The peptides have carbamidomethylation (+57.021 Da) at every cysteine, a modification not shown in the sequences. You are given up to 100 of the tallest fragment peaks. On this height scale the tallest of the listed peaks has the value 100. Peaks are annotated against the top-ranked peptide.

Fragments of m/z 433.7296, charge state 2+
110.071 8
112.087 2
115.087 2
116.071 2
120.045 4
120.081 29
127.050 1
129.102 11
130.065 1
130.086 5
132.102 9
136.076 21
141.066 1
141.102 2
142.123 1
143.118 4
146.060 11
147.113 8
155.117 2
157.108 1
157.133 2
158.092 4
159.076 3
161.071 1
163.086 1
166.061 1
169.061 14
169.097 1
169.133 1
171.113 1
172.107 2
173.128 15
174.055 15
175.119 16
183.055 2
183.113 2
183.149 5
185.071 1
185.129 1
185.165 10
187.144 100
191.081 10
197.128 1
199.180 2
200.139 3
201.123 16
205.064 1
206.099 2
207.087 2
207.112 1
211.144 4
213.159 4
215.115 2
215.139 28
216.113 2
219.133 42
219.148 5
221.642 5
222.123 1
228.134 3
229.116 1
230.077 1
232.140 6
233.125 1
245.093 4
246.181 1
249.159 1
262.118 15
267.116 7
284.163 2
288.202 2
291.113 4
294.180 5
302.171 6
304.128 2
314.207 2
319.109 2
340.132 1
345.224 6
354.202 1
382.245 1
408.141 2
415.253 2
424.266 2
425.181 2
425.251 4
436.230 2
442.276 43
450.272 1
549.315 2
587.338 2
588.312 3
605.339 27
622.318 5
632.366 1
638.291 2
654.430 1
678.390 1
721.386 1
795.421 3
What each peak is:
* 175.119 = y1 +R
* 232.140 = y2 +G
* 345.224 = y3 +L
* 442.276 = y4 +P
* 221.642 = y4^2+
* 605.339 = y5 +Y
* 795.421 = y6 +W(+3.99)
* 262.118 = b2 +AW(+3.99)
* 425.181 = b3 +Y
* 157.108 = y1-H2O
* 158.092 = y1-NH3
* 215.115 = y2-NH3
* 424.266 = y4-H2O
* 425.251 = y4-NH3
* 588.312 = y5-NH3
* 112.087 = immonium R-NH3
* 136.076 = immonium Y
Putative peptide: AW(+3.99)YPLGR 0.90
Formula: C41H59N11O10
Calculated mass: 865.4446 Da
Mass error: +0.0 ppm
Cleavages seen: 6 of 6
Measured neutral mass: 865.445 Da

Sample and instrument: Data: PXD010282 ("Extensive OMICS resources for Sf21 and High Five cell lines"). The study's record names Spodoptera frugiperda and Trichoplusia ni. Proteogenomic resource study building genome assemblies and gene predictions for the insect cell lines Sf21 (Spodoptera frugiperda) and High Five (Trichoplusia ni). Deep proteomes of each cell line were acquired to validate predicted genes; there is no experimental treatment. The protein sample was treated with trypsin for digestion. These are deconvoluted peaks, so an ion of higher charge, the precursor included, can appear at its 1+ m/z.